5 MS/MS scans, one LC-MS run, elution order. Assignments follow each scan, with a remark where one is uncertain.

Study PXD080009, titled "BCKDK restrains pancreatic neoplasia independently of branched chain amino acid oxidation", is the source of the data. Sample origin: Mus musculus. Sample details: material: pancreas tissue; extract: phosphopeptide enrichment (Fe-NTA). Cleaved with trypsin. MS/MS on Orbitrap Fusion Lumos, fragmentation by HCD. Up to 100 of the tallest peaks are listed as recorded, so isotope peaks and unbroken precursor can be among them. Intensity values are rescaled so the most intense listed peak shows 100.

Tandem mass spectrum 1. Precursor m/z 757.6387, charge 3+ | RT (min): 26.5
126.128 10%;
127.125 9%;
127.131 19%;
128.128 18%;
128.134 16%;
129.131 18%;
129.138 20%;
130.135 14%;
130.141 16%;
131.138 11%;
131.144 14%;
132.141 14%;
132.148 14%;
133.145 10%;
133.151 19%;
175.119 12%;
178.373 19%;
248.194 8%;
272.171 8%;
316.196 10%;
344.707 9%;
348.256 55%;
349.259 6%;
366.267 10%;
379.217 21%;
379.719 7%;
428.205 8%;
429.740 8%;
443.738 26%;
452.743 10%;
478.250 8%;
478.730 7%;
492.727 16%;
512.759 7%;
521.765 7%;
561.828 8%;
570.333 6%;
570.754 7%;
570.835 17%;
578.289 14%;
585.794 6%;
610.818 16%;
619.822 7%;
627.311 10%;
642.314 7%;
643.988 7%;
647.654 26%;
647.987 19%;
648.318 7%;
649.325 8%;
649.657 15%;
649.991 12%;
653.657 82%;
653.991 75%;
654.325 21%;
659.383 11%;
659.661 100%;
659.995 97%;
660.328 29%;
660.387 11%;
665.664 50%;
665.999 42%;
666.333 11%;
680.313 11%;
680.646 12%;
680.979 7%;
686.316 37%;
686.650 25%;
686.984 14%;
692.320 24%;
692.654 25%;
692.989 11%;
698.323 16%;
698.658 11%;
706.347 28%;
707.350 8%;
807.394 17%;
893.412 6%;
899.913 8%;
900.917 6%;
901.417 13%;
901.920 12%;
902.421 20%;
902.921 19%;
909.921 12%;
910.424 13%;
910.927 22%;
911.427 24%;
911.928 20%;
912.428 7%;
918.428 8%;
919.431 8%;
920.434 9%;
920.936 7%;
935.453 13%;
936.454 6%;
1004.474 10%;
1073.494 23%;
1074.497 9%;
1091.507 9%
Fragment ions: 175.119 (y1 +R) | 578.289 (y6) | 649.325 (y7 +A) | 706.347 (y8 +G) | 807.394 (y9 +T) | 935.453 (y10 +Q) | 918.428 (y10-NH3) | 1004.474 (y11-H3PO4) | 1091.507 (y12-H3PO4) | 316.196 (b3-H3PO4^2) | 344.707 (b4-H3PO4^2) | 428.205 (b5-H3PO4^2) | 492.727 (b6-H3PO4^2) | 126.128 (reporter ion) | 127.125 (reporter ion) | 127.131 (reporter ion) | 128.128 (reporter ion) | 128.134 (reporter ion) | 129.131 (reporter ion) | 129.138 (reporter ion) | 130.135 (reporter ion) | 130.141 (reporter ion) | 131.138 (reporter ion) | 131.144 (reporter ion) | 132.141 (reporter ion) | 132.148 (reporter ion) | 133.145 (reporter ion) | 133.151 (reporter ion) | 707.350 (y8 isotope) | 919.431 (y10-NH3 isotope) | 936.454 (y10 isotope)
Peptide candidates:
  [TMTpro]-S[Phospho]RTGS[Phospho]ESS[Phospho]QTGASATSGR [95%]
Elemental formula: C72[13C]7H139N26[15N]2O43P3; Species: Mus musculus

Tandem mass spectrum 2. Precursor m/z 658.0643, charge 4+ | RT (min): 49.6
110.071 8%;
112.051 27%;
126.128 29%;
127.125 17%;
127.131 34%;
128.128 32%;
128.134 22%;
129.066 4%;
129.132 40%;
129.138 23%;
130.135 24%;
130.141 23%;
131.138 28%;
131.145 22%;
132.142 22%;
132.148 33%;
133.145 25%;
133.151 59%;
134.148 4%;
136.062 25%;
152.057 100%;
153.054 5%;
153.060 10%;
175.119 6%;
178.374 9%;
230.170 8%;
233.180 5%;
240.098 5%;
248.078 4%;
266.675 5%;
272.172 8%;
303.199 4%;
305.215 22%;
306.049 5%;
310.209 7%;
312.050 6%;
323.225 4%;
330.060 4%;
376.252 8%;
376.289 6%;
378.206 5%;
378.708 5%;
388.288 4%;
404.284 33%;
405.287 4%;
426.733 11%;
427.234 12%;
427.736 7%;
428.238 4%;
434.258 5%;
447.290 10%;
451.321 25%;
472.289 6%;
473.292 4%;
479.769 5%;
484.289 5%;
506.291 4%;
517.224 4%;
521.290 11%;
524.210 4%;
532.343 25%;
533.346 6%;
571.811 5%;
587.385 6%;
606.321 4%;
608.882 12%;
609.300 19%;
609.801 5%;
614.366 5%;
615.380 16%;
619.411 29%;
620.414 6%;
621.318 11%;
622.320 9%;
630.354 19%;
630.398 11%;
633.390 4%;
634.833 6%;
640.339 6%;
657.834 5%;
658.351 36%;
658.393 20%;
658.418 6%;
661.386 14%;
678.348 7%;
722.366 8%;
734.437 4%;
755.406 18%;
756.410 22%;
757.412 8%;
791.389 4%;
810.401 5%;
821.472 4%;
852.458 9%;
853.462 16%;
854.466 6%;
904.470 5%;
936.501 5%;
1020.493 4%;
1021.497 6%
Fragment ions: 451.321 (y1 +K[TMTpro]) | 619.411 (y3 +PA) | 310.209 (y3^2) | 734.437 (y4 +D) | 821.472 (y5 +S) | 479.769 (y6^2 +H) | 571.811 (y8^2 +PS) | 404.284 (b1 +[TMTpro]-V) | 532.343 (b2 +Q) | 661.386 (b3 +E) | 904.470 (b5 +QD) | 606.321 (y9-H3PO4^2) | 634.833 (y10-H3PO4^2) | 678.348 (y11-H3PO4^2) | 376.289 (a1) | 633.390 (a3) | 524.210 (int PSHSD) | 110.071 (immonium H) | 305.215 (intact tag) | 126.128 (reporter ion) | 127.125 (reporter ion) | 127.131 (reporter ion) | 128.128 (reporter ion) | 128.134 (reporter ion) | 129.132 (reporter ion) | 129.138 (reporter ion) | 130.135 (reporter ion) | 130.141 (reporter ion) | 131.138 (reporter ion) | 131.145 (reporter ion) | 132.142 (reporter ion) | 132.148 (reporter ion) | 133.145 (reporter ion) | 133.151 (reporter ion) | 134.148 (reporter ion) | 405.287 (b1 isotope) | 533.346 (b2 isotope) | 620.414 (y3 isotope)
Peptide candidates:
  [TMTpro]-VQEQDSGQSGS[Phospho]PSHSDPAK[TMTpro] [98%]
Elemental formula: C93[13C]14H172N27[15N]4O43P

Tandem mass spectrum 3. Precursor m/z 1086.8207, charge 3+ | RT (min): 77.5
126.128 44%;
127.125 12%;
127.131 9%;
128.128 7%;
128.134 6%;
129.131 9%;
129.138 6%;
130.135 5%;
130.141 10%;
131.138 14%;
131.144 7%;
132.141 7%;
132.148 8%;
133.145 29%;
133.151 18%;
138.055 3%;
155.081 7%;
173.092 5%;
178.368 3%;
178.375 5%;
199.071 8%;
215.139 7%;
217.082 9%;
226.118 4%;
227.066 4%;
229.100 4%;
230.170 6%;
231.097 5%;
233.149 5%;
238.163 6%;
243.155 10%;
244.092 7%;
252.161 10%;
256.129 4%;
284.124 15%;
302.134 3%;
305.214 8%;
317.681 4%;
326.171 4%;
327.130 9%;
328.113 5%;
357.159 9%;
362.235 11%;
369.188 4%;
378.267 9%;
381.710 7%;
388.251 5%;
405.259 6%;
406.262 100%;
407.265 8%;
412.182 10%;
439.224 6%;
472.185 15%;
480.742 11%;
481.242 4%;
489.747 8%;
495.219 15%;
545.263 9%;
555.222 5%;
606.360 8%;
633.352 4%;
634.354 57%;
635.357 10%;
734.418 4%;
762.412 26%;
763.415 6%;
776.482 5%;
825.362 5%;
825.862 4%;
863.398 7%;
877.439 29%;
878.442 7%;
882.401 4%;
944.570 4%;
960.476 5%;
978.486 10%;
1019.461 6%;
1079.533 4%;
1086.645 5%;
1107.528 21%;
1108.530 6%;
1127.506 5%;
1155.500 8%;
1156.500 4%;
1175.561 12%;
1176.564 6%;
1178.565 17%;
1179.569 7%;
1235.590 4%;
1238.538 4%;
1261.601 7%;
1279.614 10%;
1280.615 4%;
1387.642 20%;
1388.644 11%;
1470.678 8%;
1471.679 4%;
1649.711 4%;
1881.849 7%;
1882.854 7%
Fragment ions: 233.149 (y2 +LT) | 1019.461 (y11) | 1175.561 (y12 +R) | 1387.642 (y14 +PD) | 406.262 (b1 +[TMTpro]-T) | 634.354 (b3 +PM) | 762.412 (b4 +Q) | 877.439 (b5 +D) | 978.486 (b6 +T) | 1107.528 (b7 +E) | 1178.565 (b8 +A) | 1279.614 (b9 +T) | 215.139 (y2-H2O) | 1470.678 (y15-H3PO4) | 1881.849 (y19-H3PO4) | 960.476 (b6-H2O) | 1261.601 (b9-H2O) | 378.267 (a1) | 606.360 (a3) | 734.418 (a4) | 1079.533 (a7) | 155.081 (int PG) | 173.092 (int AT) | 199.071 (int DT-H2O) | 217.082 (int DT) | 226.118 (int PQ) | 229.100 (int PM) | 231.097 (int TE) | 244.092 (int QD) | 256.129 (int TPG) | 284.124 (int PGE) | 302.134 (int TEA) | 357.159 (int PMQ) | 369.188 (int PDR) | 412.182 (int PGEQ) | 472.185 (int PMQD) | 305.214 (intact tag) | 126.128 (reporter ion) | 127.125 (reporter ion) | 127.131 (reporter ion) | 128.128 (reporter ion) | 128.134 (reporter ion) | 129.131 (reporter ion) | 129.138 (reporter ion) | 130.135 (reporter ion) | 130.141 (reporter ion) | 131.138 (reporter ion) | 131.144 (reporter ion) | 132.141 (reporter ion) | 132.148 (reporter ion) | 133.145 (reporter ion) | 133.151 (reporter ion) | 407.265 (b1 isotope) | 635.357 (b3 isotope) | 763.415 (b4 isotope) | 878.442 (b5 isotope) | 1108.530 (b7 isotope) | 1176.564 (y12 isotope) | 1179.569 (b8 isotope) | 1280.615 (b9 isotope) | 1388.644 (y14 isotope) | 1471.679 (y15-H3PO4 isotope) | 1882.854 (y19-H3PO4 isotope)
Peptide candidates:
  [TMTpro]-TPMQDTEATPGEQT[Phospho]PDRPQSGSGGSELT [90%]
Elemental formula: C123[13C]7H210N35[15N]2O56PS; Species: Mus musculus

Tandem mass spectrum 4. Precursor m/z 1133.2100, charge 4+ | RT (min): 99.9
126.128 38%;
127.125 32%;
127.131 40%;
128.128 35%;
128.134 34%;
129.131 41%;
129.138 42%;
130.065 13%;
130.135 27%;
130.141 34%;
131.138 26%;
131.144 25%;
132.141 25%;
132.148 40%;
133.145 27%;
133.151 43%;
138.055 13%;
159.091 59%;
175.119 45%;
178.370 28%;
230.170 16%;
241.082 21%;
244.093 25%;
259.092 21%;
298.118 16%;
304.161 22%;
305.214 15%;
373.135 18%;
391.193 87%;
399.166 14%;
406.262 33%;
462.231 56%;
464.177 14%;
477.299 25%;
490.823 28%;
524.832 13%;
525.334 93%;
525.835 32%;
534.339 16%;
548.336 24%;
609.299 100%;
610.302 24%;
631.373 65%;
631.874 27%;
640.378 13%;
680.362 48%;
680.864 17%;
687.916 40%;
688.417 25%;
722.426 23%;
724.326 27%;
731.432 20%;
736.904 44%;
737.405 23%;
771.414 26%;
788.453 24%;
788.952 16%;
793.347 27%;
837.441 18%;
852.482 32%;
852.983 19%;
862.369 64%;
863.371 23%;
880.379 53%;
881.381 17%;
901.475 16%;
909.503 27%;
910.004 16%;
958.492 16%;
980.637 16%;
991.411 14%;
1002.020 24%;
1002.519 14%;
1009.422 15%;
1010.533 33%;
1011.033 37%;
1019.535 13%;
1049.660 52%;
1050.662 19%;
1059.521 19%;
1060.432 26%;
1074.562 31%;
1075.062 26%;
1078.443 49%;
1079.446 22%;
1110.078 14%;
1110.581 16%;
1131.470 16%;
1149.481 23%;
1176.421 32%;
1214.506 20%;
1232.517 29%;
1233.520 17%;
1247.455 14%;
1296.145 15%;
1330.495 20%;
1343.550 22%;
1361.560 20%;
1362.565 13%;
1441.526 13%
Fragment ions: 175.119 (y1 +R) | 304.161 (y2 +E) | 391.193 (y3 +S) | 462.231 (y4 +A) | 609.299 (y5 +F) | 724.326 (y6 +D) | 406.262 (b1 +[TMTpro]-T) | 477.299 (b2 +A) | 548.336 (b3 +A) | 980.637 (b4 +K[TMTpro]) | 490.823 (b4^2) | 680.362 (b7^2 +S[Phospho]PD) | 736.904 (b8^2 +L) | 837.441 (b10^2 +SN) | 901.475 (b11^2 +Q) | 958.492 (b12^2 +N) | 1059.521 (b14^2 +SD) | 793.347 (y7-H3PO4) | 880.379 (y8-H3PO4) | 1009.422 (y9-H3PO4) | 1176.421 (y10-H3PO4) | 1247.455 (y11-H3PO4) | 1049.660 (b5-H3PO4) | 525.334 (b5-H3PO4^2) | 631.373 (b7-H3PO4^2) | 687.916 (b8-H3PO4^2) | 731.432 (b9-H3PO4^2) | 771.414 (b9-H2O^2) | 788.453 (b10-H3PO4^2) | 852.482 (b11-H3PO4^2) | 909.503 (b12-H3PO4^2) | 1010.533 (b14-H3PO4^2) | 1074.562 (b15-H3PO4^2) | 1110.078 (b16-H3PO4^2) | 1296.145 (b19-H3PO4^2) | 241.082 (int EE-H2O) | 244.093 (int DQ) | 259.092 (int EE) | 373.135 (int NEE) | 159.091 (immonium W) | 305.214 (intact tag) | 126.128 (reporter ion) | 127.125 (reporter ion) | 127.131 (reporter ion) | 128.128 (reporter ion) | 128.134 (reporter ion) | 129.131 (reporter ion) | 129.138 (reporter ion) | 130.135 (reporter ion) | 130.141 (reporter ion) | 131.138 (reporter ion) | 131.144 (reporter ion) | 132.141 (reporter ion) | 132.148 (reporter ion) | 133.145 (reporter ion) | 133.151 (reporter ion) | 525.835 (b5-H3PO4^2 isotope) | 610.302 (y5 isotope) | 631.874 (b7-H3PO4^2 isotope) | 680.864 (b7^2 isotope) | 688.417 (b8-H3PO4^2 isotope) | 737.405 (b8^2 isotope) | 788.952 (b10-H3PO4^2 isotope) | 852.983 (b11-H3PO4^2 isotope) | 881.381 (y8-H3PO4 isotope) | 910.004 (b12-H3PO4^2 isotope) | 1011.033 (b14-H3PO4^2 isotope) | 1050.662 (b5-H3PO4 isotope) | 1075.062 (b15-H3PO4^2 isotope) | 1110.581 (b16-H3PO4^2 isotope)
Peptide candidates:
  [TMTpro]-TAAK[TMTpro]S[Phospho]PDLSNQNSDQANEEWET[Phospho]AS[Phospho]ESS[Phospho]DFASER [98%]
Elemental formula: C162[13C]14H275N45[15N]4O82P4; Species: Mus musculus

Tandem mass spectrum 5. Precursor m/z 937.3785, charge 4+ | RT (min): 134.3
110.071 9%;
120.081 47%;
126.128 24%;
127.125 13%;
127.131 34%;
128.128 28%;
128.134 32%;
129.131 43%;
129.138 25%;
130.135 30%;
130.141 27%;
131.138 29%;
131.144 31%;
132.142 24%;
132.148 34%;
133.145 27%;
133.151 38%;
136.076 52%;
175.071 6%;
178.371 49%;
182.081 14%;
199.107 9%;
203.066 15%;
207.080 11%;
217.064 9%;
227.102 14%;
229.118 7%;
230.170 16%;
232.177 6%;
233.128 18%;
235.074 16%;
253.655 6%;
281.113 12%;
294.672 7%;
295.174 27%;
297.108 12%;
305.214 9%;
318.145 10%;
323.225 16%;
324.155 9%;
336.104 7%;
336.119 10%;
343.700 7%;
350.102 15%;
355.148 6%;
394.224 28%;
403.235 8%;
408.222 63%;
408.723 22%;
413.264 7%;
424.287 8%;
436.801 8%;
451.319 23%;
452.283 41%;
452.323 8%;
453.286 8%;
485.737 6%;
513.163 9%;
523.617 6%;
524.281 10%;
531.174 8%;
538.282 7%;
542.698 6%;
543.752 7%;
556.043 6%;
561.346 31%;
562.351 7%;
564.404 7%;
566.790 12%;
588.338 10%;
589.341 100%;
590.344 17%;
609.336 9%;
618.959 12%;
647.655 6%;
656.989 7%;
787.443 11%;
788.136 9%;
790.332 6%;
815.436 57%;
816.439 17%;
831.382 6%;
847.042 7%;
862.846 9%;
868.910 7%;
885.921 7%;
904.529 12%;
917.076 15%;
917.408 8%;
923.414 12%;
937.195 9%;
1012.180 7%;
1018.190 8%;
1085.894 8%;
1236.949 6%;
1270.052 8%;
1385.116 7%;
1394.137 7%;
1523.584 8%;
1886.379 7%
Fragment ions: 182.081 (y1 +Y) | 297.108 (y2 +D) | 531.174 (y4 +M[Oxidation]S) | 452.283 (b1 +[TMTpro]-F) | 589.341 (b2 +H) | 295.174 (b2^2) | 343.700 (b3^2 +P) | 815.436 (b4 +E) | 408.222 (b4^2) | 538.282 (b6^2 +PY) | 566.790 (b7^2 +G) | 513.163 (y4-H2O) | 1270.052 (b19-H3PO4^2) | 424.287 (a1) | 561.346 (a2) | 787.443 (a4) | 175.071 (int SD-CO) | 199.107 (int PE-CO) | 203.066 (int SD) | 207.080 (int M[Oxidation]S-CO) | 217.064 (int M[Oxidation]S-H2O) | 227.102 (int PE) | 229.118 (int DL) | 235.074 (int M[Oxidation]S) | 318.145 (int PYG) | 324.155 (int PEP) | 336.104 (int GMM[Oxidation]) | 336.119 (int GYD) | 350.102 (int M[Oxidation]SD) | 110.071 (immonium H) | 120.081 (immonium F) | 136.076 (immonium Y) | 305.214 (intact tag) | 126.128 (reporter ion) | 127.125 (reporter ion) | 127.131 (reporter ion) | 128.128 (reporter ion) | 128.134 (reporter ion) | 129.131 (reporter ion) | 129.138 (reporter ion) | 130.135 (reporter ion) | 130.141 (reporter ion) | 131.138 (reporter ion) | 131.144 (reporter ion) | 132.142 (reporter ion) | 132.148 (reporter ion) | 133.145 (reporter ion) | 133.151 (reporter ion) | 408.723 (b4^2 isotope) | 453.286 (b1 isotope) | 562.351 (a2 isotope) | 590.344 (b2 isotope) | 816.439 (b4 isotope)
Peptide candidates:
  [TMTpro]-FHPEPYGLEDDQRS[Phospho]MGYDDLDYGMM[Oxidation]SDY [55%]
  [TMTpro]-FHPEPYGLEDDQRSMGY[Phospho]DDLDYGMM[Oxidation]SDY [15%]
  [TMTpro]-FHPEPYGLEDDQRSMGYDDLDY[Phospho]GMM[Oxidation]SDY [15%]
  [TMTpro]-FHPEPYGLEDDQRSMGYDDLDYGMM[Oxidation]S[Phospho]DY [5%]
Too few site-determining ions to place the modification firmly.